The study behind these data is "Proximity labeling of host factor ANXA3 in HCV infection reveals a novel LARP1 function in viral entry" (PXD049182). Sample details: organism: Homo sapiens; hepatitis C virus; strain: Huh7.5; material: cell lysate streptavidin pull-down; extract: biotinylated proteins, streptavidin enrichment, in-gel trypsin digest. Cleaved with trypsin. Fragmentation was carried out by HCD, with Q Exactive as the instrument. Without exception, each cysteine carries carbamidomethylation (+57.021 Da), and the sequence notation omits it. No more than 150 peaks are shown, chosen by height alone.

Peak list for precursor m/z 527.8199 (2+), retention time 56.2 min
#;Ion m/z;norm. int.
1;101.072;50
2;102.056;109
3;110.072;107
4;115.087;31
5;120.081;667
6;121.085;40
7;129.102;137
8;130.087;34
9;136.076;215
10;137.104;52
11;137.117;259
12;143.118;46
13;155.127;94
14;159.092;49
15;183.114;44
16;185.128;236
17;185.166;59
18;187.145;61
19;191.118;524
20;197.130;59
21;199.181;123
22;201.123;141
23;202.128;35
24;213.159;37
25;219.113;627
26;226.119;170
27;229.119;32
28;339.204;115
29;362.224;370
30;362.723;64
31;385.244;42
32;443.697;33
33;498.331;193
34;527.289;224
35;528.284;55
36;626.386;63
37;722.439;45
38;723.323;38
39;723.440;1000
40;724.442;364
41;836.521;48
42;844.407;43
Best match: AFIPQLLSR[Label:13C(6)15N(4)] - 99%
Formula: C43[13C]6H81N9[15N]4O12 | Bonds covered: 6 of 8 | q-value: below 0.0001 | Order not fixed by the main ion series: A1-F2, L7-S8
Matched peaks: y6 (723.440), imm F (120.081), b2 (219.113), a2 (191.118), y6++ (362.224), y6 isotope (724.442), y1 (185.128), y4 (498.331), int(PQ) (226.119), int(LS) (201.123), int(IPQ) (339.204), y6++ isotope (362.723), y5 (626.386), imm Q (101.072), y7 (836.521), int(LS-H2O) (183.114), y3 (385.244), imm F isotope (121.085), int(LS) isotope (202.128)